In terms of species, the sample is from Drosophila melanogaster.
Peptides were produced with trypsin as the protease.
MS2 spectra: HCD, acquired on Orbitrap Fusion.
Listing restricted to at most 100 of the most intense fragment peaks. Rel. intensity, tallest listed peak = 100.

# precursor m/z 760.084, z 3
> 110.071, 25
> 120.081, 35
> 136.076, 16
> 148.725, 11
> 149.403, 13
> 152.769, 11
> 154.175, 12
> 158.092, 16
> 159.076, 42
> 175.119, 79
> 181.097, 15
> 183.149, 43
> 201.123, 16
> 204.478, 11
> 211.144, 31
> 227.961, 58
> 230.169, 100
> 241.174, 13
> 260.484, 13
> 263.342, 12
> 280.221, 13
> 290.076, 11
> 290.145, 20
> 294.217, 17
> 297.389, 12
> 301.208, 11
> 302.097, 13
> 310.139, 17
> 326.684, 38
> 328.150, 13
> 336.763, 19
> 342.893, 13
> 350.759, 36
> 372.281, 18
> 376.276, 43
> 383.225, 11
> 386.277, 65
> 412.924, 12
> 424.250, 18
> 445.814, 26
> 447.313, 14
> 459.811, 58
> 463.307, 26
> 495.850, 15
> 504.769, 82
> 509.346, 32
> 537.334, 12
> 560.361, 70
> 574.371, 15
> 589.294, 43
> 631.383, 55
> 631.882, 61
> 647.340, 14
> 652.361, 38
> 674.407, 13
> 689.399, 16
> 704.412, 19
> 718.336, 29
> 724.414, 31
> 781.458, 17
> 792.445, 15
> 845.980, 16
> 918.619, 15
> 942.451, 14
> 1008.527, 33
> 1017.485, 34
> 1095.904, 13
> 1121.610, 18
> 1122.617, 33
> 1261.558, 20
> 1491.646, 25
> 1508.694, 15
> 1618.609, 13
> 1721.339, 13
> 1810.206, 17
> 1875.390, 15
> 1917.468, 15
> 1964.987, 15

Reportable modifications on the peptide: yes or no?
Yes; a TMT 6/10/11-plex tag on the N-terminus, a TMT 6/10/11-plex tag on K1 and carbamidomethylation on E8.

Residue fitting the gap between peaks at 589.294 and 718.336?
For a gap of 129.042, the match is glutamate (E), with residue mass 129.043.

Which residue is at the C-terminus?
Arginine, i.e. R.

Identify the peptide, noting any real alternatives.
[+229.1629]-K[+229.1629]LAFVEDE[+57.0215]LEVAEDR (probable, 90%)

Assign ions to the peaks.
120.081,imm(F)
158.092,y1-NH3
175.119,y1
230.169,whole tag
290.145,y2
294.217,b1(2+)
350.759,b2(2+)
386.277,b3(2+)
459.811,b4(2+)
509.346,b5(2+)
589.294,y5
631.383,b7(2+)
631.882,b7(2+) iso1
718.336,y6
724.414,b8(2+)
918.619,b4
1017.485,y8
1261.558,y10

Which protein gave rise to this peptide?
Tropomyosin-2 (Tm2, P09491), residues 168 to 182.

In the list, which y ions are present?
y1, y2, y5, y6, y8 and y10.

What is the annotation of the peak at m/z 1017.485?
That's y8 at m/z 1017.485, in other words the last 8 residues (ELEVAEDR), charge 1+.

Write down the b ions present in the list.
b1, b2, b3, b4, b5, b7 and b8.